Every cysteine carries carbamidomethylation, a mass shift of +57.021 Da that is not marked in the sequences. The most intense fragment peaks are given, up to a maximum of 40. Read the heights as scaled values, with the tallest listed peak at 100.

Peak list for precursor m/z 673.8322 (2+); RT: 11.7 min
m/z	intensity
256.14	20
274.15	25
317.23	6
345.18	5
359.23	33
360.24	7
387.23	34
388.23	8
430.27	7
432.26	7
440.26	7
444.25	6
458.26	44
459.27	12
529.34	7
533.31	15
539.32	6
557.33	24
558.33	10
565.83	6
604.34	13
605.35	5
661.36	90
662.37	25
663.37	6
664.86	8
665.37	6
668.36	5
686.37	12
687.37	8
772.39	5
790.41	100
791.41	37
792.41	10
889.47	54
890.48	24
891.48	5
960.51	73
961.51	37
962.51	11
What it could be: {"DRWGGLQFDPR": "likely"}
Matched peaks: 387.23 [y_3+], 388.23 [y_3+ M+1], 430.27 [a_3+], 440.26 [b_3-H2O+], 458.26 [b_3+], 459.27 [b_3+ M+1], 662.37 [y_5+], 663.37 [y_5+ M+1], 664.86 [prec-H2O++], 668.36 [b_6-NH3+], 889.47 [y_8+], 890.48 [y_8+ M+1], 960.51 [b_8+], 961.51 [b_8+ M+1]

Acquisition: Origin (species): Saccharomyces cerevisiae. Vacuoles isolated from stationary-phase yeast cells; label-free LC-MS/MS acquired on Orbitrap Eclipse and timsTOF Pro for cross-validation. Sample details: strain: BY4741; material: isolated vacuoles; genotype: vps35 deletion; time: stationary phase. The proteins were cleaved with trypsin. Fragment tolerance: 0.5 m/z.